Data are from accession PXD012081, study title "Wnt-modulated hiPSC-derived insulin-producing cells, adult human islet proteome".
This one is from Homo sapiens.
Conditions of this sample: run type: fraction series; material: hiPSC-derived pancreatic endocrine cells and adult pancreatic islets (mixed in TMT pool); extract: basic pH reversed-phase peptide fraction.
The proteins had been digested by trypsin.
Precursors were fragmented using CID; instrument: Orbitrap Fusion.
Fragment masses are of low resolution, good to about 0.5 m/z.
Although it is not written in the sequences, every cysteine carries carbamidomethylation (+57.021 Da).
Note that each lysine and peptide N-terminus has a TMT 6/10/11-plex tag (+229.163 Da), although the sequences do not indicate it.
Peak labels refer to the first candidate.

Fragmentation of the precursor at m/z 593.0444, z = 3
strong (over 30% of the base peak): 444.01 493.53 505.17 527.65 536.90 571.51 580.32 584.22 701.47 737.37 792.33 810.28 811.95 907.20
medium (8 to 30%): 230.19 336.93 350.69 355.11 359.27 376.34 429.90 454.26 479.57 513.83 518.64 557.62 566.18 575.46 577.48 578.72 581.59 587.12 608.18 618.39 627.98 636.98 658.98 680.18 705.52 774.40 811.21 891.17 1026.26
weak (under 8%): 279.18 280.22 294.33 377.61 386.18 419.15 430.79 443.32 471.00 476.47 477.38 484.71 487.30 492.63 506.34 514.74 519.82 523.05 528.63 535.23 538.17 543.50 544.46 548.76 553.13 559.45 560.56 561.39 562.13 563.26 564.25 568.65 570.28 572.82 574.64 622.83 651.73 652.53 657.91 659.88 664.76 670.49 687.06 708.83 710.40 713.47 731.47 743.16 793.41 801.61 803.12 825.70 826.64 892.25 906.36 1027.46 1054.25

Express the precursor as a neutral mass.
With 1.00728 as the proton mass, (m/z − 1.00728) × 3 = 1776.111 Da.

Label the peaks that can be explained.
* 376.34 = y1+ +K
* 505.17 = y2+ +E
* 618.39 = y3+ +L
* 792.33 = y5+ +SS
* 350.69 = b2++ +KL
* 444.01 = b3++ +W
* 493.53 = b4++ +V
* 536.90 = b5++ +S
* 580.32 = b6++ +S
* 636.98 = b7++ +L
* 701.47 = b8++ +E
* 627.98 = b7-H2O++
* 506.34 = y2+ iso1
* 793.41 = y5+ iso1

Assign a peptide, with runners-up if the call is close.
KLWVSSLEK
Confidence: 99%

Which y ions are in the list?
y1, y2, y3 and y5.